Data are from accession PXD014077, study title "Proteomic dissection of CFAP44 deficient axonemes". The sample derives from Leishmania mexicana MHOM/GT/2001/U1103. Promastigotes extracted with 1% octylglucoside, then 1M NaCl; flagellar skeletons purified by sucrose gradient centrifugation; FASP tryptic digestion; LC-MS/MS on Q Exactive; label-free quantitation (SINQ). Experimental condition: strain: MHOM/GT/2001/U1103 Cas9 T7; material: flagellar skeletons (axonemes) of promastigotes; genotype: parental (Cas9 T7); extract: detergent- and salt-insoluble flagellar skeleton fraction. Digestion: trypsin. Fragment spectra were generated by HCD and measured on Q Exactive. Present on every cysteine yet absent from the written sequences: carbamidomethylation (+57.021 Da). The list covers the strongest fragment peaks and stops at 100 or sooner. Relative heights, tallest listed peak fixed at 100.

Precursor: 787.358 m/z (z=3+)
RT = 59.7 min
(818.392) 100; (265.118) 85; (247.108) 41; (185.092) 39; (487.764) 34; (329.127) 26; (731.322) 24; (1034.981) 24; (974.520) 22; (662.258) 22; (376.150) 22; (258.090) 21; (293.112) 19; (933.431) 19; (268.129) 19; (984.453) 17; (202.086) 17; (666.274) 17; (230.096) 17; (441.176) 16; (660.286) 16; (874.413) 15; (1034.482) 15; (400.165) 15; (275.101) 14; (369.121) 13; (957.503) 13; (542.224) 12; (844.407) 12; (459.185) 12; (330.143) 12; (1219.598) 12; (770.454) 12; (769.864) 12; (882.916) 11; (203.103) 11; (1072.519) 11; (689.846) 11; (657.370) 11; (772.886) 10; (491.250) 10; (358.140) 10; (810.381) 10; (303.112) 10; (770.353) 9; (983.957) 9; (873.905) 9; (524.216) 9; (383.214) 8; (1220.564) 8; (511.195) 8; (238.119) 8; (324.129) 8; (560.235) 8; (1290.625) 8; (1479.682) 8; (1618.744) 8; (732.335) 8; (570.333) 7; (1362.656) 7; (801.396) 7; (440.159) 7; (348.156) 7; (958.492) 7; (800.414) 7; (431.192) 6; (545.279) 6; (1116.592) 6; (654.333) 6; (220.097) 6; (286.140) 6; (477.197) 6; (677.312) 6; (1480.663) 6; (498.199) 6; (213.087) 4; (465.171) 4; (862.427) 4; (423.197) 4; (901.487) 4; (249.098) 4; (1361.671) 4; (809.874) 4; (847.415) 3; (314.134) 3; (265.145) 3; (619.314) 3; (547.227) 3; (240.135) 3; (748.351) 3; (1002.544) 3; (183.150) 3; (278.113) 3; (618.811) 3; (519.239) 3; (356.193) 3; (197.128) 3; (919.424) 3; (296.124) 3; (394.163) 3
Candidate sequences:
- EYTTTEPCAAFDLLAGECRR [99%]
Modified residues: only the fixed ones | Molecular formula: C99H154N28O35S2 | Share of listed intensity explained: 63% | Bonds covered: 14 of 19 | Source protein: Soluble NSF attachment protein, SNAP family protein (LMXM_02_0310, E9AJJ4) | Protein positions: 640-659 | Taxon: Leishmania mexicana | Neutral mass: 2359.052 Da | Stretches of unproven order: E1-Y2, G16-E17, C18-R20
Identified fragments: y_3 491.250; y_5 677.312; y_6 748.351; y_8 974.520; y_8^2 487.764; y_9^2 545.279; y_10^2 618.811; y_11^2 654.333; y_12^2 689.846; y_13^2 769.864; y_14^2 818.392; y_15^2 882.916; y_16^2 933.431; y_17^2 983.957; y_18^2 1034.482; b_2 293.112; b_3 394.163; y_5-NH3 660.286; y_6-NH3 731.322; y_7-NH3 844.407; y_8-NH3 957.503; y_9-NH3 1072.519; y_10-NH3 1219.598; y_11-NH3 1290.625; y_12-NH3 1361.671; y_14-NH3 1618.744; y_14-NH3^2 809.874; y_15-H2O^2 873.905; b_2-H2O 275.101; b_3-H2O 376.150; b_4-H2O 477.197; a_2 265.118; internal-TT-H2O 185.092; internal-TT 203.103; internal-PC-CO 230.096; internal-PC 258.090; internal-CAA 303.112; internal-PCA 329.127; internal-PCAA 400.165; internal-PCAAFD 662.258; y_10^2 13C 619.314; y_15-H2O^2 13C 874.413; y_17^2 13C 984.453; y_18^2 13C 1034.981